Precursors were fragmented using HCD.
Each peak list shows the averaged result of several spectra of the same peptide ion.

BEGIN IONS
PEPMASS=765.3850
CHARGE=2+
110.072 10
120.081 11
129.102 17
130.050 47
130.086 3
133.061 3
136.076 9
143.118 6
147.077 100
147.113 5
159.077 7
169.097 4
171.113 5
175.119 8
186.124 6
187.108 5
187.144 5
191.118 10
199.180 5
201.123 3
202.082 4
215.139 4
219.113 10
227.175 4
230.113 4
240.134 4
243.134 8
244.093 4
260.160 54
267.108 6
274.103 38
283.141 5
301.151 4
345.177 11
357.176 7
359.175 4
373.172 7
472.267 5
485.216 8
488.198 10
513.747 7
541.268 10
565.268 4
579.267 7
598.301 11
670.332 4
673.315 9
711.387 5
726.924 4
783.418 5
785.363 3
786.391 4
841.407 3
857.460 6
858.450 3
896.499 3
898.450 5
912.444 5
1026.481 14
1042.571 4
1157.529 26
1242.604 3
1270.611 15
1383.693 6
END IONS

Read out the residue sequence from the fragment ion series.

Charge 2+ and m/z 765.3850 put the neutral mass of the precursor at 1528.755 Da.

The y ladder begins at 19.018 (water plus a proton) and is read from the C-terminus:
y1 147.077: +128.059 = Q
y2 260.160: +113.083 = L/I
y? 857.460: +597.300 = a stretch of undetermined residues
y? 1042.571: +185.111 = possibly G + K (order not shown)
Beyond the last y ion, up to the whole peptide (MH+): 487.19 = a stretch of undetermined residues

b series (read from the N-terminus; start 1.007, a proton):
b2 159.077: +158.070 = possibly A + S, or G + T (order not shown)
b3 274.103: +115.026 = D
b4 373.172: +99.069 = V
b5 488.198: +115.026 = D
b7 673.315: +185.117 = possibly G + K (order not shown)
b9 841.407: +168.092 = possibly A + P (order not shown)
b10 912.444: +71.037 = A
b? 1026.481: +114.037 = perhaps N, or G + G
b? 1157.529: +131.048 = M
b? 1270.611: +113.082 = L/I
b? 1383.693: +113.082 = L/I
(MH+ - H2O) less the final b ion: 128.06 = Q

That gives [158.070]DVD[185.117][168.092]A[114.037]MLLQ; these steps do not settle the rest. Any L could be I.

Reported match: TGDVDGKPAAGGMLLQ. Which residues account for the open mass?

TG weighs 158.069, for the gap of 158.070.
GK weighs 185.116, for the gap of 185.117.
PA weighs 168.090, for the gap of 168.092.
GG weighs 114.043, for the gap of 114.037.
Peptide mass: 1528.756 Da (calculated).

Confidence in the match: 99%
Assigned peaks:
147.08 y1
260.16 y2
857.46 y9
1042.57 y11
159.08 b2
274.10 b3
373.17 b4
488.20 b5
673.32 b7
841.41 b9
912.44 b10
1026.48 b12
513.75 b12++
1157.53 b13
579.27 b13++
1270.61 b14
1383.69 b15
130.05 y1-NH3
243.13 y2-NH3
345.18 a4
1242.60 a14
169.10 internal PA
186.12 internal GK
199.18 internal LL-CO
227.18 internal LL
240.13 internal PAA
301.15 internal DGK
359.18 internal GGML
485.22 internal PAAGGM
858.45 y9 isotope